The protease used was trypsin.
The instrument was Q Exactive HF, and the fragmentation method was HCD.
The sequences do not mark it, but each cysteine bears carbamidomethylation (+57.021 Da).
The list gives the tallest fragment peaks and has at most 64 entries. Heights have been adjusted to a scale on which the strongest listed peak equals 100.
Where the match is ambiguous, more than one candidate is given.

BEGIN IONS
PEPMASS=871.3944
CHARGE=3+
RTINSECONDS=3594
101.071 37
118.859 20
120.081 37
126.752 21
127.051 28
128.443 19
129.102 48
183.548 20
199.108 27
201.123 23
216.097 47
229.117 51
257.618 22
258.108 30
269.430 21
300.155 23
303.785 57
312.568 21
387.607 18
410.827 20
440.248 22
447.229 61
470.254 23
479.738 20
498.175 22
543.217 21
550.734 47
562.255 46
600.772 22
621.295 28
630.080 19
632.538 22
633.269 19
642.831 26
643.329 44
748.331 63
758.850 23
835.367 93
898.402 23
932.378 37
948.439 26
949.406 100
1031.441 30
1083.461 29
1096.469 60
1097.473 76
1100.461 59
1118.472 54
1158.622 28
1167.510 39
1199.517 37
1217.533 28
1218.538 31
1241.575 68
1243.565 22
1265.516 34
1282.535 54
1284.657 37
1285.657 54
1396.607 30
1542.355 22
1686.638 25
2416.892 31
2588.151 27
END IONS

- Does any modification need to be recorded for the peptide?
  Nope.

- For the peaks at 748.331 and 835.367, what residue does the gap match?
  With a residue mass of 87.032, serine (S) matches the gap of 87.036.

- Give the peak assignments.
  447.229 y4 | 562.255 y5 +D | 748.331 y6 +W | 835.367 y7 +S | 949.406 y8 +N | 1096.469 y9 +F | 1167.510 y10 +A | 1282.535 y11 +D | 1031.441 b9 | 1118.472 b10 +S | 1217.533 b11 +V | 758.850 b14^2 +LDA | 1083.461 b19^2 | 932.378 y8-NH3 | 1265.516 y11-NH3 | 633.269 y11-NH3^2 | 1100.461 b10-H2O | 550.734 b10-H2O^2 | 1199.517 b11-H2O | 201.123 internal LD-CO | 216.097 internal QS | 229.117 internal LD | 258.108 internal QE | 300.155 internal LDA | 101.071 immonium Q | 120.081 immonium F | 1097.473 y9 M+1 | 1218.538 b11 M+1

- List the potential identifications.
  KMAQEQEEGSVLDAFNSWDQSGR - very high, 99%

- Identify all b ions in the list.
  b9, b10, b11, b14 and b19.

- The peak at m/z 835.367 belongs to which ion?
  Ion: y7. m/z: 835.367. Corresponds to the last 7 residues (SWDQSGR), charge 1+.

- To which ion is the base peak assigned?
  The m/z 949.406 peak is y8, meaning the last 8 residues (NSWDQSGR), charge 1+.